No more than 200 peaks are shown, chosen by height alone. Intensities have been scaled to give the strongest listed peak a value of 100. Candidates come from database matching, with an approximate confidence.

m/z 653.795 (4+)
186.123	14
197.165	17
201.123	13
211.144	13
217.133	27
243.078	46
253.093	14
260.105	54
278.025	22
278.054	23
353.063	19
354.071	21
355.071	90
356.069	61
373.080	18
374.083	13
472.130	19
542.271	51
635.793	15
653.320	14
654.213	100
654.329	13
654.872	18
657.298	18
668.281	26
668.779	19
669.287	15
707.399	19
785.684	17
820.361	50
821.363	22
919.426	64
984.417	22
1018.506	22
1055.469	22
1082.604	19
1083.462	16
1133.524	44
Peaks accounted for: 542.271 is y4; 657.298 is y5 +D; 820.361 is y6 +Y; 919.426 is y7 +V; 1018.506 is y8 +V; 1133.524 is y9 +D; 635.793 is y10++ +H; 260.105 is b2 +MQ; 243.078 is b2-NH3; 253.093 is int HD; 821.363 is y6 isotope
Best hit: MQPFDSGHDDLVHDVVYDFYGR
Certainty: 90%
Calculated monoisotopic mass: 2611.1438 Da
Intensity explained: 37%
Cleavages seen: 8 of 21
From protein: Nucleoporin SEH1 (SEH1, P53011)
Position in protein: 1-22
Order taken from the database: M1-Q2, P3-V12, F19-R22

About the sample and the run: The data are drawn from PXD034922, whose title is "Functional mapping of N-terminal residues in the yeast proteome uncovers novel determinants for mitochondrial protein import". Source organism: Saccharomyces cerevisiae. The sample: strain: BY4741; material: cells; genotype: ARD1-protein A tagged; treatment: bait Ard1p (NatA); extract: IgG affinity purification of translating ribosomes (sel-TRAP). The digestion used trypsin. Measured on Q Exactive (HCD).